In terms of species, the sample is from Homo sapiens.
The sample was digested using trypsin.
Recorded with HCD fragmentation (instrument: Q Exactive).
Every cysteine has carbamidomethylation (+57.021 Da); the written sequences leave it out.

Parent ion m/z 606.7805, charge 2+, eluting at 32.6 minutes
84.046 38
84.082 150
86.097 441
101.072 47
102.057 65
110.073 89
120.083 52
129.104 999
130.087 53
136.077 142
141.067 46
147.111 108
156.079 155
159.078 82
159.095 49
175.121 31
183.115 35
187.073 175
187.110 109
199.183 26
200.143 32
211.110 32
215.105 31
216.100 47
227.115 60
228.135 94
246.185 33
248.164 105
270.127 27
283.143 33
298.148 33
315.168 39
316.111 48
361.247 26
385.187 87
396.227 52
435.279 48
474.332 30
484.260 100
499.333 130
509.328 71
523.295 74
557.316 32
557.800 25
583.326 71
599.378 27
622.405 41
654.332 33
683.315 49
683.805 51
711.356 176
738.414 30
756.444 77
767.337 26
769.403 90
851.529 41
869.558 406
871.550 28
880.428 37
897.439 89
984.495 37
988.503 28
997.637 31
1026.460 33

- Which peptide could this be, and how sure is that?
  #1 GEEWGMGGYVK (confidence 99%)

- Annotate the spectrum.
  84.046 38 Imm-E-H2O
84.082 150 Imm-K-NH3
86.097 441 ?
101.072 47 ?
102.057 65 Imm-E
110.073 89 ?
120.083 52 ?
129.104 999 y1-H2O
130.087 53 y1-NH3
136.077 142 Imm-Y
141.067 46 ?
147.111 108 y1
156.079 155 ?
159.078 82 a2
159.095 49 Imm-W
175.121 31 ?
183.115 35 ?
187.073 175 b2
187.110 109 ?
199.183 26 ?
200.143 32 ?
211.110 32 ?
215.105 31 ?
216.100 47 ?
227.115 60 ?
228.135 94 ?
246.185 33 y2
248.164 105 ?
270.127 27 ?
283.143 33 ?
298.148 33 ?
315.168 39 ?
316.111 48 b3
361.247 26 ?
385.187 87 ?
396.227 52 ?
435.279 48 ?
474.332 30 ?
484.260 100 ?
499.333 130 ?
509.328 71 ?
523.295 74 y5
557.316 32 ?
557.800 25 ?
583.326 71 ?
599.378 27 ?
622.405 41 ?
654.332 33 y6
683.315 49 ?
683.805 51 ?
711.356 176 y7
738.414 30 ?
756.444 77 ?
767.337 26 ?
769.403 90 ?
851.529 41 ?
869.558 406 ?
871.550 28 ?
880.428 37 ?
897.439 89 y8
984.495 37 ?
988.503 28 ?
997.637 31 ?
1026.460 33 y9